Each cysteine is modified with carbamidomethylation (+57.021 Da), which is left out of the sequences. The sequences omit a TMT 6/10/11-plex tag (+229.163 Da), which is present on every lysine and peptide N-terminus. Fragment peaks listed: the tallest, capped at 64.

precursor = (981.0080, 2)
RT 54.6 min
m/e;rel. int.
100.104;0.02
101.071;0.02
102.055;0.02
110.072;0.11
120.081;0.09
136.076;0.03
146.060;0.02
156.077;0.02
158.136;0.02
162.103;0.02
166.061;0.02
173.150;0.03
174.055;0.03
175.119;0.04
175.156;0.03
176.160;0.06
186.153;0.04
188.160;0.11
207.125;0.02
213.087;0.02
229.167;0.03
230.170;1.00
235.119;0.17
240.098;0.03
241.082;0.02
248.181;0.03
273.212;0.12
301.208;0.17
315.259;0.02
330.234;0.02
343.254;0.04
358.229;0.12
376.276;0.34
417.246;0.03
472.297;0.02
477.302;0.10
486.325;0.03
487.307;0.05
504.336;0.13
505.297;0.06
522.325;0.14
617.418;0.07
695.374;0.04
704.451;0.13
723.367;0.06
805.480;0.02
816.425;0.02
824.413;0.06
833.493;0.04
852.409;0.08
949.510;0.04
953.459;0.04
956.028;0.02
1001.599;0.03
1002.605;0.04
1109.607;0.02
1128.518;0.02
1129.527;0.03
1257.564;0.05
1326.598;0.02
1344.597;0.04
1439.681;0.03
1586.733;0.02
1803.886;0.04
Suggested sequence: AGFW[Dioxidation]EEFESLQK, high, 90%
Modified residues: dioxidation on W4 | Calculated mass: 1959.9984 Da | Precursor mass error: +1.6 ppm | Bond coverage: 10 of 11 | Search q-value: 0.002 | Organism: Mus musculus | Measured neutral mass: 1960.001 Da
Ions assigned: imm(Q) (101.071), imm(E) (102.055), imm(F) (120.081), cleaved tag (230.170), a(1) (273.212), b(1) (301.208), a(2) (330.234), b(2) (358.229), y(1) (376.276), a(3) (477.302), y(2)-H2O (486.325), y(2)-NH3 (487.307), y(2) (504.336), b(3) (505.297), y(3) (617.418), a(4) (695.374), y(4) (704.451), b(4) (723.367), a(5) (824.413), y(5) (833.493), b(5) (852.409), y(7) (1109.607), b(7) (1128.518), b(7)+i (1129.527), b(8) (1257.564), b(9) (1344.597), b(10)-H2O (1439.681)

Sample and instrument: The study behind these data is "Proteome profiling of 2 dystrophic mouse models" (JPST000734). The origin of the sample is Mus musculus. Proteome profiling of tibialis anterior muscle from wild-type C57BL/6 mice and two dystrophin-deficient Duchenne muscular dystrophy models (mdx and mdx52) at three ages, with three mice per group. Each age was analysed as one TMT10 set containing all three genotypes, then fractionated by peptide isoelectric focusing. Conditions of this sample: strain: C57BL/6 background; material: tibialis anterior muscle; health: mixed: healthy and Duchenne muscular dystrophy models; multiplexed genotypes: wild type, mdx, mdx52 (3 mice each); fraction: IEF fraction 39. The protein sample was treated with trypsin for digestion. Mass spectrometer: Q Exactive. Fragmentation method: HCD.